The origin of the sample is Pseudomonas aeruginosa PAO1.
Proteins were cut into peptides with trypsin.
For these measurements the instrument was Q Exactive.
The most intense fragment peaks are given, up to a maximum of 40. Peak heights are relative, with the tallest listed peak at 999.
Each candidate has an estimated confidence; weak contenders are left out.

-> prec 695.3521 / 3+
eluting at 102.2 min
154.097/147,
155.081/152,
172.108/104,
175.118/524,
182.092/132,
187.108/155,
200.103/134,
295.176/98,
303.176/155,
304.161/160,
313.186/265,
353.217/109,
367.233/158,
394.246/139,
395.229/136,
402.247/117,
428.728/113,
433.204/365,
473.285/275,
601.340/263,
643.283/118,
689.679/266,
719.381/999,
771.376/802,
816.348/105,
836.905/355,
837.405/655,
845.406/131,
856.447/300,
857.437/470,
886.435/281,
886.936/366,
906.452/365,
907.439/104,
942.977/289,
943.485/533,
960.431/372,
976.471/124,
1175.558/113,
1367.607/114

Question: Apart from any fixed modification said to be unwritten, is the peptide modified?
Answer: No.

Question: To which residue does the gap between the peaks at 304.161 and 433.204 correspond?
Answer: Gap: 129.043 | Match: glutamate (E) | Residue mass: 129.043

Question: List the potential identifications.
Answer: {"QALVMPSTQRDPIVDEER": "99%"}

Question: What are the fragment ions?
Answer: b13++ = 719.38 | y13++ = 771.38 | y14++ 13C = 837.41 | y16++ 13C = 943.49 | y1 = 175.12 | y7 = 857.44 | y15++ 13C = 886.94 | y3 = 433.20 | y14++ = 836.91 | y16++ = 942.98 | y15++ = 886.44 | precursor-NH3+++ = 689.68 | b3 = 313.19 | y2 = 304.16 | b4-H2O = 394.25 | b4-NH3 = 395.23 | b2 = 200.10 | b2-H2O = 182.09 | a2 = 172.11 | b3-H2O = 295.18
Likely interfering peptide: VGSVQLNADQLDDEQAVQR [z=3] - y2 = 303.18 | y3 = 402.25 | y4 = 473.29 | y5 = 601.34 | y7 = 845.41 | y8 = 960.43